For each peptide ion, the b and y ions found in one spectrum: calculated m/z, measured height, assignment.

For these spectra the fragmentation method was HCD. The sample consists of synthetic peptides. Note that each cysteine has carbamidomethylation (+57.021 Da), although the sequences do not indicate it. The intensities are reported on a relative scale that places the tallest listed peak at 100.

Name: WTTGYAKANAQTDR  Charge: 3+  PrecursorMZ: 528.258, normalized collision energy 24
175.119 | 3 y1
288.134 | 25 b2
295.648 | 1 y5 2+
391.194 | 4 y3
452.236 | 4 y8 2+
487.754 | 12 y9 2+
519.252 | 5 y4
569.286 | 7 y10 2+
590.289 | 3 y5
597.797 | 27 y11 2+
648.321 | 100 y12 2+
698.844 | 33 y13 2+
704.332 | 4 y6
775.369 | 4 y7

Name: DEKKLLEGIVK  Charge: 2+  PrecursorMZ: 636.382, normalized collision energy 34
147.113 | 93 y1
245.077 | 21 b2
246.181 | 70 y2
359.265 | 4 y3
373.172 | 8 b3
416.287 | 40 y4
428.742 | 2 b7 2+
450.300 | 11 y8 2+
457.253 | 5 b8 2+
501.267 | 20 b4
513.795 | 10 b9 2+
514.347 | 64 y9 2+
545.329 | 33 y5
563.329 | 4 b10 2+
578.869 | 33 y10 2+
614.351 | 28 b5
658.413 | 55 y6
727.435 | 14 b6
771.497 | 100 y7
856.477 | 12 b7
899.592 | 83 y8
913.499 | 16 b8
1026.583 | 29 b9
1125.651 | 12 b10

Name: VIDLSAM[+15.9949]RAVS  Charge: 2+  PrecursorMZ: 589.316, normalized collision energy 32
106.050 | 2 y1
205.118 | 4 y2
213.160 | 53 b2
328.187 | 75 b3
369.184 | 3 y7 2+
425.726 | 2 y8 2+
432.257 | 5 y4
441.271 | 4 b4
451.742 | 11 b8 2+
487.260 | 4 b9 2+
528.303 | 3 b5
579.292 | 8 y5
650.329 | 23 y6
737.361 | 60 y7
850.445 | 27 y8
902.476 | 22 b8
965.472 | 100 y9
973.514 | 13 b9
1078.556 | 10 y10

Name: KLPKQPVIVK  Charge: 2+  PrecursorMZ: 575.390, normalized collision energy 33
147.113 | 43 y1
242.186 | 19 b2
246.181 | 22 y2
359.265 | 7 y3
406.274 | 7 y7 2+
454.800 | 67 y8 2+
458.334 | 4 y4
511.342 | 7 y9 2+
555.386 | 50 y5
683.445 | 17 y6
791.514 | 4 b7
811.540 | 11 y7
904.598 | 13 b8
908.593 | 100 y8
1003.666 | 6 b9
1021.677 | 6 y9

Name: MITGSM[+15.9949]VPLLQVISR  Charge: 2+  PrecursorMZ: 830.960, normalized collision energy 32
175.119 | 3 y1
245.132 | 10 b2
262.151 | 6 y2
346.180 | 4 b3
375.235 | 5 y3
403.201 | 1 b4
463.295 | 3 y8 2+
474.303 | 5 y4
490.233 | 1 b5
602.362 | 8 y5
637.268 | 3 b6
708.898 | 2 y13 2+
715.446 | 5 y6
736.337 | 3 b7
828.530 | 3 y7
925.583 | 100 y8
1024.651 | 16 y9
1171.687 | 5 y10
1258.719 | 3 y11
1315.740 | 7 y12
1416.788 | 7 y13

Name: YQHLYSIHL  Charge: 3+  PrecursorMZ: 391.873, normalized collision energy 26
132.102 | 15 y1
215.098 | 5 b3 2+
269.161 | 100 y2
271.640 | 3 b4 2+
292.129 | 5 b2
316.674 | 2 y5 2+
373.216 | 2 y6 2+
382.245 | 14 y3
429.188 | 71 b3
441.745 | 36 y7 2+
469.277 | 69 y4
505.775 | 20 y8 2+
521.759 | 2 b8 2+
542.272 | 17 b4
632.340 | 66 y5
705.336 | 3 b5
745.424 | 37 y6
792.367 | 10 b6
905.452 | 3 b7

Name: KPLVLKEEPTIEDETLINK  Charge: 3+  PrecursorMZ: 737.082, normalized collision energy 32
147.113 | 24 y1
226.155 | 20 b2
261.156 | 100 y2
339.239 | 16 b3
340.247 | 2 b6 2+
374.240 | 41 y3
438.307 | 32 b4
469.289 | 7 b8 2+
487.324 | 18 y4
517.816 | 8 b9 2+
551.392 | 42 b5
568.340 | 14 b10 2+
588.372 | 24 y5
624.882 | 7 b11 2+
636.838 | 20 y11 2+
679.487 | 8 b6
689.403 | 7 b12 2+
717.414 | 22 y6
746.917 | 15 b13 2+
808.529 | 11 b7
811.438 | 16 b14 2+
829.928 | 9 y14 2+
832.441 | 42 y7
861.962 | 15 b15 2+
886.470 | 9 y15 2+
918.504 | 5 b16 2+
936.004 | 5 y16 2+
937.572 | 42 b8
961.484 | 68 y8
992.546 | 8 y17 2+
1032.067 | 5 b18 2+
1041.073 | 16 y18 2+
1074.568 | 31 y9
1135.672 | 9 b10
1175.615 | 15 y10
1248.756 | 3 b11
1272.668 | 36 y11
1377.799 | 3 b12
1401.711 | 7 y12
1530.753 | 9 y13
1658.848 | 6 y14
1771.932 | 2 y15

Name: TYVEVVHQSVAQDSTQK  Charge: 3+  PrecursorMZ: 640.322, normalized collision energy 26
147.113 | 2 y1
265.118 | 26 b2
364.187 | 3 b3
463.251 | 3 y4
493.229 | 2 b4
522.261 | 2 b9 2+
578.278 | 2 y5
614.799 | 9 y11 2+
664.334 | 9 y12 2+
706.337 | 3 y6
713.868 | 9 y13 2+
777.374 | 9 y7
778.389 | 33 y14 2+
827.923 | 100 y15 2+
828.425 | 68 b7
909.455 | 6 y16 2+
963.474 | 5 y9
1043.516 | 1 b9
1091.533 | 3 y10
1228.592 | 2 y11

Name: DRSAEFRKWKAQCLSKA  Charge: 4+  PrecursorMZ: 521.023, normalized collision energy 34
218.150 | 53 y2
272.135 | 8 b2
305.182 | 33 y3
353.681 | 6 y6 2+
418.266 | 16 y4
430.204 | 8 b4
431.712 | 22 b7 2+
435.567 | 31 b10 3+
453.247 | 61 y8 2+
459.246 | 31 b11 3+
495.759 | 14 b8 2+
501.932 | 22 b12 3+
508.282 | 75 y12 3+
546.287 | 14 y9 2+
555.276 | 37 b13 3+
559.247 | 100 b5
578.297 | 43 y5
588.799 | 14 b9 2+
592.970 | 53 b14 3+
610.334 | 20 y10 2+
621.981 | 75 b15 3+
652.847 | 47 b10 2+
664.679 | 29 b16 3+
688.365 | 33 b11 2+
752.394 | 20 b12 2+

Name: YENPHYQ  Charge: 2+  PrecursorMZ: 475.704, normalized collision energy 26
147.076 | 11 y1
293.113 | 74 b2
310.140 | 14 y2
407.156 | 11 b3
447.199 | 100 y3
544.251 | 57 y4
641.268 | 9 b5
658.294 | 76 y5
787.337 | 69 y6